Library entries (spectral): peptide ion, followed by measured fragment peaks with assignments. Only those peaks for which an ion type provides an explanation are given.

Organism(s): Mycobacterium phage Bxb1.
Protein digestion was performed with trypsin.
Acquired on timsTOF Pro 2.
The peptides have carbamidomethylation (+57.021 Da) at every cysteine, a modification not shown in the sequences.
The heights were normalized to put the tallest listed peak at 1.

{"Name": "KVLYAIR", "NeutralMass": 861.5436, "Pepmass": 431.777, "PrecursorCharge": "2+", "mz_values": [271.175, 288.201, 313.257, 348.189, 359.235, 423.264, 505.275, 522.299, 635.384, 734.451], "intensity_values": [0.01, 0.02, 0.02, 0.03, 0.06, 0.04, 0.03, 0.27, 1.00, 0.55], "ann": ["y(2)-NH3", "y(2)", "a(3)", "int(LYA)", "y(3)", "p-NH3(2+)", "y(4)-NH3", "y(4)", "y(5)", "y(6)"]}
Certainty: firm

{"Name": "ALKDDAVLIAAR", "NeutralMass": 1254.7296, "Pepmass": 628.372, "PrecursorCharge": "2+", "mz_values": [246.151, 285.228, 317.190, 359.153, 428.246, 430.280, 536.308, 543.358, 584.352, 592.852, 614.320, 619.364, 642.426, 685.383, 713.386, 713.470, 826.457, 828.498, 943.513, 1071.610, 1081.616], "intensity_values": [0.16, 0.09, 0.08, 0.11, 0.23, 0.07, 1.00, 0.42, 0.11, 0.10, 0.05, 0.08, 0.56, 0.06, 0.02, 0.10, 0.29, 0.19, 0.60, 0.19, 0.07], "ann": ["y(2)", "a(3)", "y(3)", "int(KDD)", "b(4)", "y(4)", "y(10)(2+)", "y(5)", "y(11)-NH3(2+)", "y(11)(2+)", "b(6)", "p-H2O(2+)", "y(6)", "a(7)", "b(7)", "y(7)", "b(8)", "y(8)", "y(9)", "y(10)", "b(11)"]}
Certainty: firm

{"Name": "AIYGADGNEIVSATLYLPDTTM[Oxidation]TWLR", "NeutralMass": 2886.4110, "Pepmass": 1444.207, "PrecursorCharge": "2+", "mz_values": [474.271, 476.242, 591.271, 648.294, 722.370, 873.358, 891.393, 924.461, 1004.460, 1103.529, 1136.532, 1149.057, 1190.557, 1244.579, 1249.629, 1261.592, 1270.607, 1362.640, 1435.713, 1457.713, 1525.757, 1638.804], "intensity_values": [0.13, 0.10, 0.13, 0.08, 0.07, 0.06, 0.16, 0.11, 0.07, 0.49, 1.00, 0.06, 0.06, 0.06, 0.27, 0.23, 0.07, 0.15, 0.18, 0.08, 0.12, 0.08], "ann": ["y(3)", "b(5)", "b(6)", "b(7)", "y(5)", "b(9)-H2O", "b(9)", "y(7)", "b(10)", "b(11)", "y(9)", "y(20)(2+)", "b(12)", "b(13)-NH3", "y(10)", "b(13)", "y(23)(2+)", "b(14)", "p-NH3(2+)", "b(15)-H2O", "y(12)", "b(16)"]}
Certainty: firm

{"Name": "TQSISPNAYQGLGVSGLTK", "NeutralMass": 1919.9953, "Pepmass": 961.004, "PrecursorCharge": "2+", "mz_values": [230.113, 299.133, 317.145, 361.244, 412.217, 418.269, 430.226, 489.262, 499.249, 505.298, 517.260, 596.300, 604.363, 661.384, 702.877, 703.383, 728.358, 746.391, 774.474, 781.384, 799.390, 831.496, 837.439, 846.456, 944.449, 951.995, 952.491, 1090.514, 1122.605, 1260.625, 1404.749, 1491.780], "intensity_values": [0.12, 0.31, 0.57, 0.07, 0.44, 0.25, 0.64, 0.11, 0.56, 0.33, 1.00, 0.09, 0.10, 0.51, 0.40, 0.51, 0.18, 0.57, 0.09, 0.08, 0.22, 0.40, 0.09, 0.19, 0.20, 0.29, 0.61, 0.10, 0.19, 0.07, 0.27, 0.15], "ann": ["b(2)", "b(3)-H2O", "b(3)", "y(3)", "b(4)-H2O", "y(4)", "b(4)", "a(5)", "b(5)-H2O", "y(5)", "b(5)", "b(6)-H2O", "y(6)", "y(7)", "y(14)(2+)", "y(14)(2+) 13C", "b(7)", "y(15)(2+)", "y(8)", "b(8)-H2O", "b(8)", "y(9)", "y(17)-H2O(2+)", "y(17)(2+)", "b(9)-H2O", "p-H2O(2+)", "p-NH3(2+)", "b(10)", "y(11)", "b(12)", "y(14)", "y(15)"]}
Certainty: firm